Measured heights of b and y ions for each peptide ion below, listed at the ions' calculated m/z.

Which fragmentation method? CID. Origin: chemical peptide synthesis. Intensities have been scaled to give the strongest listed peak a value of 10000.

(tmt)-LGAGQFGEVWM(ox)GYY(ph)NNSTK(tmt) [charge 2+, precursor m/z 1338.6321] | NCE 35
1274.673 ... 10000 b10, 1088.594 ... 5098 b9, 1255.556 ... 5000 y8, 989.525 ... 4099 b8, 1588.670 ... 2400 y10, 1421.708 ... 2000 b11,
656.393 ... 1801 b5, 803.461 ... 1600 b6, 1402.591 ... 1300 y9, 1167.509 ... 1200 y18^2+, 678.398 ... 1100 y4, 1035.471 ... 1100 y6,
1687.739 ... 1000 y11, 1873.803 ... 1000 y13, 792.441 ... 900 y5, 860.483 ... 900 b7, 528.334 ... 800 b4, 1198.534 ... 800 y7,
564.355 ... 700 y3, 1641.793 ... 700 b13, 471.313 ... 600 b3, 1478.730 ... 500 b12, 477.323 ... 400 y2, 701.799 ... 300 y9^2+,
794.839 ... 300 y10^2+, 1010.939 ... 300 y14^2+, 1103.479 ... 300 y16^2+, 1138.998 ... 300 y17^2+, 1884.823 ... 300 b14, 1998.866 ... 300 b15,
376.276 ... 200 y1, 400.276 ... 200 b2, 1816.781 ... 200 y12, 937.405 ... 100 y13^2+

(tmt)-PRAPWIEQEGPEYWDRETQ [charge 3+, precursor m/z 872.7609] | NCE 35
668.864 ... 10000 b9^2+, 604.343 ... 5977 b8^2+, 810.423 ... 5977 b12^2+, 540.314 ... 5107 b7^2+, 1042.507 ... 4238 b15^2+, 1223.533 ... 3696 y9,
834.374 ... 3586 y6, 1280.554 ... 3152 y10, 533.268 ... 3044 y4, 997.437 ... 2827 y7, 1079.620 ... 2610 b7, 697.375 ... 2500 b10^2+,
837.493 ... 2283 b5, 891.954 ... 2174 b13^2+, 648.295 ... 2065 y5, 1185.079 ... 1740 b17^2+, 950.577 ... 1522 b6, 1336.721 ... 1414 b9,
419.250 ... 978 b5^2+, 1235.603 ... 978 b18^2+, 1393.743 ... 978 b10, 475.792 ... 870 b6^2+, 1207.678 ... 870 b8, 612.270 ... 761 y9^2+,
1409.597 ... 652 y11, 745.901 ... 544 b11^2+, 1126.480 ... 544 y8, 483.324 ... 435 b2, 554.361 ... 435 b3, 640.781 ... 435 y10^2+,
651.414 ... 435 b4, 769.331 ... 435 y12^2+, 984.994 ... 435 b14^2+, 1537.655 ... 435 y12, 833.853 ... 326 y13^2+, 1145.530 ... 326 y18^2+,
890.395 ... 217 y14^2+, 983.434 ... 217 y15^2+, 1031.961 ... 217 y16^2+, 1666.698 ... 217 y13, 248.124 ... 109 y2, 326.211 ... 109 b4^2+,
377.167 ... 109 y3, 499.222 ... 109 y7^2+, 563.744 ... 109 y8^2+

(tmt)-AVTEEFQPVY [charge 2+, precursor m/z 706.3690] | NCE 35
1034.536 ... 10000 b7, 378.202 ... 4199 y3, 906.477 ... 700 b6, 759.409 ... 600 b5, 506.261 ... 400 y4, 653.329 ... 200 y5,
630.366 ... 100 b4

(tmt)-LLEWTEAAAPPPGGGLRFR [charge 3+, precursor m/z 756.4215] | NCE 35
527.301 ... 10000 y10^2+, 1053.595 ... 6201 y10, 1214.662 ... 6201 b9, 478.775 ... 5298 y9^2+, 956.542 ... 3799 y9, 1143.625 ... 3701 b8,
633.857 ... 3601 y13^2+, 1001.551 ... 3401 b6, 585.381 ... 3101 b3, 963.005 ... 3101 y18^2+, 859.490 ... 3000 y8, 771.460 ... 2800 b4,
430.248 ... 2700 y8^2+, 841.942 ... 2200 y16^2+, 1072.588 ... 2100 b7, 562.820 ... 2000 y11^2+, 872.508 ... 1700 b5, 906.463 ... 1300 y17^2+,
456.338 ... 1100 b2, 973.539 ... 1100 b17^2+, 1047.073 ... 900 b18^2+, 343.254 ... 800 b1, 598.338 ... 600 y12^2+, 1124.632 ... 500 y11,
762.437 ... 400 y7, 322.187 ... 300 y2, 381.722 ... 300 y7^2+, 698.378 ... 300 y14^2+, 705.415 ... 300 y6, 478.288 ... 200 y3,
648.394 ... 200 y5, 1195.669 ... 200 y12, 353.211 ... 100 y6^2+, 591.373 ... 100 y4, 1266.707 ... 100 y13

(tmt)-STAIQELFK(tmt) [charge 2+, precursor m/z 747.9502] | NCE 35
859.472 ... 10000 b6, 893.529 ... 9102 y5, 636.428 ... 8901 y3, 489.287 ... 8198 b3, 523.344 ... 8198 y2, 602.371 ... 8198 b4,
972.556 ... 7500 b7, 730.430 ... 6401 b5, 1006.613 ... 6299 y6, 765.471 ... 6201 y4, 376.276 ... 5400 y1, 1119.625 ... 4900 b8,
1077.651 ... 3999 y7, 1178.698 ... 3899 y8, 418.250 ... 2900 b2, 317.202 ... 1700 b1

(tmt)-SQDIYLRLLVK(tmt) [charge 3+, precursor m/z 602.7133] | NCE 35
623.926 ... 10000 y8^2+, 560.288 ... 5200 b3, 475.344 ... 1500 y2, 376.276 ... 1400 y1, 701.512 ... 1400 y4, 588.428 ... 1100 y3,
673.372 ... 900 b4, 836.435 ... 900 b5, 553.314 ... 800 b7^2+, 715.932 ... 800 b10^2+, 666.398 ... 400 b9^2+, 745.469 ... 400 y10^2+,
567.384 ... 300 y7^2+, 681.440 ... 300 y9^2+, 949.519 ... 300 b6, 317.202 ... 200 b1, 445.261 ... 200 b2, 485.852 ... 200 y6^2+,
429.310 ... 100 y5^2+

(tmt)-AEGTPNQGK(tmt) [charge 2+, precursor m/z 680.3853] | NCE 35
772.451 ... 10000 y5, 588.319 ... 5801 b4, 930.521 ... 3701 y7, 430.250 ... 2700 b2, 301.207 ... 2000 b1, 433.297 ... 1899 y2,
1059.563 ... 1801 y8, 487.271 ... 1400 b3, 561.356 ... 1400 y3, 376.276 ... 1300 y1, 873.499 ... 1200 y6, 927.473 ... 1100 b7,
984.495 ... 900 b8, 799.415 ... 700 b6, 530.285 ... 200 y8^2+, 675.399 ... 200 y4, 386.729 ... 100 y5^2+

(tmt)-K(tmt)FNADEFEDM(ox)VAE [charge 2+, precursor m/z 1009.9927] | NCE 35
777.896 ... 10000 b9^2+, 936.466 ... 7700 b12^2+, 900.948 ... 7300 b11^2+, 851.413 ... 7002 b10^2+, 1034.604 ... 2100 b5, 720.382 ... 1600 b8^2+,
856.339 ... 1200 y7, 734.497 ... 900 b2, 587.428 ... 700 b1, 1163.646 ... 700 b6, 582.327 ... 600 b6^2+, 1310.714 ... 600 b7,
1439.757 ... 600 b8, 1554.784 ... 500 b9, 655.861 ... 400 b7^2+, 919.577 ... 400 b4, 848.539 ... 300 b3, 1432.557 ... 300 y12,
985.382 ... 200 y8

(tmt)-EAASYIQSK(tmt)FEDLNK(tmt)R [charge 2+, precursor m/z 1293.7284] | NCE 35
759.504 ... 10000 y4, 1827.953 ... 8799 b12, 1114.626 ... 5098 y15^2+, 1206.672 ... 4099 b15^2+, 874.531 ... 2800 y5, 1594.932 ... 2500 y9,
1150.642 ... 2000 y7, 992.525 ... 1899 b7, 1712.926 ... 1899 b11, 864.466 ... 1801 b6, 751.382 ... 1600 b5, 1079.557 ... 1500 b8,
1507.900 ... 1400 y8, 1003.573 ... 1200 y6, 588.319 ... 1000 b4, 1436.815 ... 1000 b9, 501.287 ... 900 b3, 856.967 ... 900 b11^2+,
1583.883 ... 900 b10, 646.420 ... 800 y3, 1722.990 ... 800 y10, 1836.074 ... 800 y11, 430.250 ... 700 b2, 1028.044 ... 600 b14^2+,
1043.589 ... 600 y13^2+, 918.541 ... 500 y11^2+, 1000.073 ... 500 y12^2+, 532.377 ... 400 y2, 718.911 ... 400 b9^2+, 797.969 ... 300 y9^2+,
861.999 ... 300 y10^2+, 914.480 ... 300 b12^2+, 1941.037 ... 300 b13, 754.453 ... 200 y8^2+, 971.022 ... 200 b13^2+, 1999.138 ... 200 y12

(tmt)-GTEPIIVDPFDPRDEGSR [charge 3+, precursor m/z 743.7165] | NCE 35
588.276 ... 10000 y10^2+, 408.702 ... 8999 y7^2+, 1054.598 ... 6201 b8, 1413.746 ... 2000 b11, 891.467 ... 1400 b14^2+, 448.215 ... 1100 y4,
727.419 ... 700 b5, 319.172 ... 400 y3, 517.282 ... 400 b3, 563.242 ... 400 y5, 856.934 ... 400 y15^2+, 955.989 ... 400 b15^2+,
816.396 ... 300 y7, 840.503 ... 300 b6, 939.571 ... 300 b7, 360.175 ... 200 y6^2+, 1028.015 ... 200 b17^2+, 614.335 ... 100 b4,
645.789 ... 100 y11^2+, 695.323 ... 100 y12^2+, 719.343 ... 100 y6, 971.979 ... 100 y17^2+

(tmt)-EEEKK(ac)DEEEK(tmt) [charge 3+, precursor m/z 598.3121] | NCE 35
505.318 ... 10000 y2, 376.276 ... 9199 y1, 580.288 ... 8301 b7^2+, 634.361 ... 7300 y3, 763.404 ... 4199 y4, 878.430 ... 4199 y5,
515.766 ... 3701 b6^2+, 745.393 ... 3601 b4, 709.330 ... 3201 b9^2+, 458.253 ... 3000 b5^2+, 524.772 ... 2300 y6^2+, 644.809 ... 2300 b8^2+,
488.255 ... 1300 b2, 617.298 ... 1300 b3, 588.819 ... 1100 y7^2+, 317.684 ... 1000 y3^2+, 359.213 ... 1000 b1, 1030.525 ... 700 b6,
373.200 ... 600 b4^2+, 382.205 ... 500 y4^2+, 439.719 ... 400 y5^2+, 915.498 ... 400 b5, 253.163 ... 300 y2^2+, 653.340 ... 300 y8^2+,
717.862 ... 300 y9^2+, 1048.536 ... 300 y6

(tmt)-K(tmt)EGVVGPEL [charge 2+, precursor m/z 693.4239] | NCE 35
627.877 ... 10000 b8^2+, 486.318 ... 6299 b5^2+, 436.784 ... 4500 b4^2+, 971.629 ... 3999 b5, 872.561 ... 3701 b4, 514.829 ... 3501 b6^2+,
1028.651 ... 2500 b6, 613.356 ... 2200 y6, 358.197 ... 1400 y3, 514.287 ... 1100 y5, 716.471 ... 1100 b2, 415.219 ... 1000 y4,
563.355 ... 1000 b7^2+, 587.428 ... 800 b1, 670.377 ... 700 y7, 773.492 ... 500 b3, 799.420 ... 100 y8

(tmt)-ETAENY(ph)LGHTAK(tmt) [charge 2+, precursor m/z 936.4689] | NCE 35
376.276 ... 10000 y1, 742.441 ... 10000 y5, 460.260 ... 9102 b2, 548.361 ... 7402 y3, 660.340 ... 7402 b4, 1324.577 ... 7402 b9,
447.313 ... 6099 y2, 855.525 ... 5898 y6, 1130.497 ... 5498 b7, 1212.598 ... 5200 y8, 685.419 ... 4900 y4, 359.213 ... 4500 b1,
774.383 ... 4399 b5, 1017.413 ... 4199 b6, 531.298 ... 3999 b3, 1496.662 ... 3501 b11, 1513.725 ... 3301 y11, 1187.518 ... 3201 b8,
1098.555 ... 2600 y7, 549.781 ... 2500 y7^2+, 1412.677 ... 2300 y10, 757.366 ... 1899 y11^2+, 662.792 ... 1500 b9^2+, 706.842 ... 1200 y10^2+,
1425.625 ... 900 b10, 748.835 ... 800 b11^2+, 1341.640 ... 700 y9, 606.802 ... 200 y8^2+, 713.316 ... 200 b10^2+, 428.266 ... 100 y6^2+